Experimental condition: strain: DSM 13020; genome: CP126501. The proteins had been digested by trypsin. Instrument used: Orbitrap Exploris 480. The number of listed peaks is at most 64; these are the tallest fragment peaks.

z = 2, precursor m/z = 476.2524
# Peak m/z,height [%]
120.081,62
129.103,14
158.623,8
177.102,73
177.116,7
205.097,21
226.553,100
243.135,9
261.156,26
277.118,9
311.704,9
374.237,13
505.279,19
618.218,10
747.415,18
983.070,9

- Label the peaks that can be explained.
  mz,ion
177.102,a2
120.081,imm F
261.156,y2
205.097,b2
505.279,y4
747.415,y6
129.103,y1-H2O
374.237,y3
277.118,int(FE)
243.135,int(EL)

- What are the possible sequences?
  {"GFELMLNK": 0.99}